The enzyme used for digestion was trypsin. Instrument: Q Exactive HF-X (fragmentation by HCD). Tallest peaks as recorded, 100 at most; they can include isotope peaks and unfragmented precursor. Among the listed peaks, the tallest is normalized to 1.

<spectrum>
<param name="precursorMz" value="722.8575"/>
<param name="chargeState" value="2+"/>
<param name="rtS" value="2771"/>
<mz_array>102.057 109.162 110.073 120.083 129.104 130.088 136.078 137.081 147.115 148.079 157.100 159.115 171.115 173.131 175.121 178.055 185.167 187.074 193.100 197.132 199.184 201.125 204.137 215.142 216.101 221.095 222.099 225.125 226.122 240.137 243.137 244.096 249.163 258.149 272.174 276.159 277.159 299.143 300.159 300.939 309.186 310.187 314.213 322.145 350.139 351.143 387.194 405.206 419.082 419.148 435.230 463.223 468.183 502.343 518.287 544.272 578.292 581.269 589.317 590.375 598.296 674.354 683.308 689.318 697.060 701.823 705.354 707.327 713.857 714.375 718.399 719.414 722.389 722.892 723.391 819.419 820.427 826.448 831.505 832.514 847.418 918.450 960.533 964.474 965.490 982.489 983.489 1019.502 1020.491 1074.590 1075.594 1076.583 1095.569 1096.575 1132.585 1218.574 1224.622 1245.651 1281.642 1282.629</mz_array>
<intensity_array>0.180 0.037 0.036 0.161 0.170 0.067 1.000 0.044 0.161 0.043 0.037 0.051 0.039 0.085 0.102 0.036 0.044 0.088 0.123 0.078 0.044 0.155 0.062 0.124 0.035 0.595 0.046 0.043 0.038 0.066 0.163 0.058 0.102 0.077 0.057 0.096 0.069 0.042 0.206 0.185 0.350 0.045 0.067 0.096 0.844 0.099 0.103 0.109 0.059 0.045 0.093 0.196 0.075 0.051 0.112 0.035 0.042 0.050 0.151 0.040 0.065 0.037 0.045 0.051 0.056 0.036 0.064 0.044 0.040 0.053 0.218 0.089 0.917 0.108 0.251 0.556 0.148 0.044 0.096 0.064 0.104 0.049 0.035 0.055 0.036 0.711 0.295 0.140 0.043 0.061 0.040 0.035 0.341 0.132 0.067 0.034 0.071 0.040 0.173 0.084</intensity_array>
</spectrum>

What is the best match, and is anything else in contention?
- YGELYTEALEEK 99%

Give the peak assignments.
Imm-Y (136.078), b3 (350.139), y8 (982.489), b2 (221.095), y7 (819.419), y9 (1095.569), y8 iso1 (983.489), internal GEL (300.159), b4 (463.223), Imm-E (102.057), y11 (1281.642), y1-H2O (129.104), internal EL (243.137), y1 (147.115), y5 (589.317), y7 iso1 (820.427), y9 iso1 (1096.575), internal EL-CO (215.142), a2 (193.100), y4 (518.287), y3 (405.206), y3-H2O (387.194), internal LY-CO (249.163), b3 iso1 (351.143), a3 (322.145), y2 (276.159), a4 (435.230), internal GE (187.074), y2-H2O (258.149), y10 (1224.622), internal LY (277.159), y1-NH3 (130.088), y8-H2O (964.474), b2 iso1 (222.099), Imm-Y iso1 (137.081), internal EL-H2O (225.125), parent-H2O(2+) (713.857)

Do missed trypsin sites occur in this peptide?
No, none.

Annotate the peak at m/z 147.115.
What appears at m/z 147.115 is y1, namely the last residue (K), charge 1+.

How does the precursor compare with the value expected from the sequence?
+16.3 ppm, based on a calculated m/z of 722.8457.